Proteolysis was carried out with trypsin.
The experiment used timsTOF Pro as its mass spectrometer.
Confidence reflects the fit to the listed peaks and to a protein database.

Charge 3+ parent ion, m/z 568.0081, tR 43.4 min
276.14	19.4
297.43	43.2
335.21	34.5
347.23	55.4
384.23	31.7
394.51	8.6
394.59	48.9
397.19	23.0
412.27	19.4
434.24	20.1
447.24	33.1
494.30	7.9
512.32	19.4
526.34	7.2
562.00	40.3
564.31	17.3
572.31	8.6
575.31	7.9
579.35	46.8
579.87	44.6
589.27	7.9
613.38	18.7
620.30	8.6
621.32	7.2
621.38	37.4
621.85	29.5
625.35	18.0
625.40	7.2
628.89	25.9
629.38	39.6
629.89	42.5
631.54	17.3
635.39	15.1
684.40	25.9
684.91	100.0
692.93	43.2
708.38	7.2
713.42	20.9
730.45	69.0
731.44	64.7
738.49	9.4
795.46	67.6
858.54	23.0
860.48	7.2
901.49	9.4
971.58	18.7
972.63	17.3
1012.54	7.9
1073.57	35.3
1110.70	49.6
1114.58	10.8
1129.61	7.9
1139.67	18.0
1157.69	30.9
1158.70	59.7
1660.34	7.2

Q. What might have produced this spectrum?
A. LGFQVWLKNGVILSK
Estimated probability: 0.99
Alternatives: none in contention

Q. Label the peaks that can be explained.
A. 730.45 -> y7, 347.23 -> y3, 579.35 -> y10++, 692.93 -> y12++, 562.00 -> prec-H2O+++, 384.23 -> int NGVI, 1157.69 -> y10, 621.85 -> b11++, 628.89 -> y11++, 684.40 -> y12-NH3++, 858.54 -> y8, 713.42 -> y7-NH3, 1139.67 -> y10-H2O, 572.31 -> b10++

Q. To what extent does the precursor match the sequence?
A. From the calculated m/z, 568.0065, an error of +2.8 ppm follows.

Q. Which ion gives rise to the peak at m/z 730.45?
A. The identity of the m/z 730.45 peak is y7: the last 7 residues (NGVILSK), charge 1+.

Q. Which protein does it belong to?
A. Transgelin (TAGLN, A0AC11AVZ6), residues 50 to 64 (not unique: other genes encoding it, 1).